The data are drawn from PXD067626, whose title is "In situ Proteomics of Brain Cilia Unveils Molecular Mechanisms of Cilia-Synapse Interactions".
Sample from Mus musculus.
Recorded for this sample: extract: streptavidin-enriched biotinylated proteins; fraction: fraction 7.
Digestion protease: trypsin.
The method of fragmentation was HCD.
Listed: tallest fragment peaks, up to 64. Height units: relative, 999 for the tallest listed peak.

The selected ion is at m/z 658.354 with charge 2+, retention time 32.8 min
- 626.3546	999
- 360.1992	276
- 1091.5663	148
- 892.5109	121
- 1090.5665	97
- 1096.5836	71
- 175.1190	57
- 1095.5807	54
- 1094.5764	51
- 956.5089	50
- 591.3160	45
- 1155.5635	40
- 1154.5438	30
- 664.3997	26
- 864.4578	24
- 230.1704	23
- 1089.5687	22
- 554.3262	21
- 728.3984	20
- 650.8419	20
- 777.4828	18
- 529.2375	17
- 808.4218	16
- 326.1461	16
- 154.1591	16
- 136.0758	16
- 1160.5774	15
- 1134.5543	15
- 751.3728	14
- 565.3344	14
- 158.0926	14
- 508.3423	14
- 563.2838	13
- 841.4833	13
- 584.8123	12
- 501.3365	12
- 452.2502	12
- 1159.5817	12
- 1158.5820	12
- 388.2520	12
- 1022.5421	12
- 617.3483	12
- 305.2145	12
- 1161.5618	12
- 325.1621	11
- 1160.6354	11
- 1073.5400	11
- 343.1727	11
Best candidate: (tmtpro)-M(ox)LYLDGQR
Confidence in the match: 0.99
Mods: a TMTpro tag on the N-terminus and oxidation on M1; Explained intensity: 66%; Bonds covered: 6 of 7; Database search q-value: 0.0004; Precursor neutral mass: 1314.693 Da; Cleavage: one end was not made by the enzyme
Peak labels: 175.1190 -> y1, 360.1992 -> y3, 751.3728 -> y6, 864.4578 -> y7, 452.2502 -> b1, 565.3344 -> b2, 728.3984 -> b3, 841.4833 -> b4, 956.5089 -> b5, 158.0926 -> y1-NH3, 343.1727 -> y3-NH3, 501.3365 -> b2-CH4SO, 664.3997 -> b3-CH4SO, 777.4828 -> b4-CH4SO, 892.5109 -> b5-CH4SO, 626.3546 -> p-CH4SO++, 136.0758 -> imm. Y, 305.2145 -> whole tag